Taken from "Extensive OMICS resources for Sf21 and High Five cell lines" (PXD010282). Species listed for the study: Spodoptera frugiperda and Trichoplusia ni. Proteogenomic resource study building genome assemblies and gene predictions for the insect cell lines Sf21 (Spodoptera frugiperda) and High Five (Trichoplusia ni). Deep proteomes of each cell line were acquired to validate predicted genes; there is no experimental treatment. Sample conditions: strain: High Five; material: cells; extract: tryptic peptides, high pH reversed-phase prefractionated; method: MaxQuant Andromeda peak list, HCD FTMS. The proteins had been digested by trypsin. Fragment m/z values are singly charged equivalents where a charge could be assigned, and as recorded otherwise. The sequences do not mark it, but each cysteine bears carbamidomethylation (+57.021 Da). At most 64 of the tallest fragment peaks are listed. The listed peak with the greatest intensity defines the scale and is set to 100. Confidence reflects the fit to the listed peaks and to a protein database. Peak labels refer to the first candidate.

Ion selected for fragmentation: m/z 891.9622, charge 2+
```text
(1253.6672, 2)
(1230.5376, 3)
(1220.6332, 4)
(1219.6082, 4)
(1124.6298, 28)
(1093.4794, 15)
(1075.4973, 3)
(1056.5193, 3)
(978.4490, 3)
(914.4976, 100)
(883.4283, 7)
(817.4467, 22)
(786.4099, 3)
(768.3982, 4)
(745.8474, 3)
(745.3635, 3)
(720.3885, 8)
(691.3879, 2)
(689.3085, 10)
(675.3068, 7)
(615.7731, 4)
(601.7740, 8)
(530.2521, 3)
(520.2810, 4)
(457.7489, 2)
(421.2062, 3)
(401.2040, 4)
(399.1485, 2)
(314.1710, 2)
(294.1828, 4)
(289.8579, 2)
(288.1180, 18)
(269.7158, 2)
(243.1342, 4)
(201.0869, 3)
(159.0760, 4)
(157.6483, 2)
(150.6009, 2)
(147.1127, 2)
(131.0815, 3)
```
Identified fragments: y1 147.1127, y2 294.1828, y6 720.3885, y7 817.4467, y8 914.4976, y8^2+ 457.7489, y10 1124.6298, y11 1253.6672, b2 159.0760, b3 288.1180, b4 401.2040, b5 530.2521, a2 131.0815, int. AE 201.0869, int. EL 243.1342, int. AEL 314.1710, int. PPPE 421.2062
Proposed peptide: SAELEEPLPPPEVTFK (0.99)
Modifications: none; Elemental formula: C82H127N17O27; Explained intensity: 68%; Precursor neutral mass: 1781.910 Da; Order not fixed by the main ion series: S1-A2, P7-L8, P11-T14